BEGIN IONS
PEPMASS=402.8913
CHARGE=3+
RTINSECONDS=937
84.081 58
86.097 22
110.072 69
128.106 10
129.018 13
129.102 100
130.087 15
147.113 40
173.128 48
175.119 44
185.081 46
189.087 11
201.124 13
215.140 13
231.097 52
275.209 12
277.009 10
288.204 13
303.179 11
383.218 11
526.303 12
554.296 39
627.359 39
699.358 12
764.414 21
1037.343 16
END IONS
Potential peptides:
1) VTEIHTHNKK: very strong
Modified residues: none | Error: +0.3 ppm | Share of listed intensity explained: 72% | Bonds covered: 7 of 9 | Protein: Tumor necrosis factor alpha-induced protein 8-like protein 3 (Tnfaip8l3, Q3TBL6) | Residues: 63-72 | Order not shown by the fragments: E3-I4, H7-N8
Assigned peaks: 84.08 imm K-NH3, 86.10 imm L/I, 110.07 imm H, 129.10 y(1)-H2O, 130.09 y(1)-NH3, 147.11 y(1), 173.13 a(2), 201.12 b(2), 231.10 internal TE, 275.21 y(2), 526.30 y(4), 554.30 y(9)(2+), 627.36 y(5), 764.41 y(6)

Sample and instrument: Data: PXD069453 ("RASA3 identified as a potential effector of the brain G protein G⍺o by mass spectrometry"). This one is from Mus musculus. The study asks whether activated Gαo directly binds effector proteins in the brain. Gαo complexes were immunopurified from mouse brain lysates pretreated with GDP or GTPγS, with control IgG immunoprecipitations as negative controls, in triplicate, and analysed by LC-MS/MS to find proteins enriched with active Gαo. Sample details: material: whole brain lysate immunoprecipitate; treatment: anti-Gαo IP, GTPγS; dose: 100 µM nucleotide; extract: gel plug in-gel tryptic digest. Enzyme: trypsin. Analysis was carried out on Q Exactive Plus.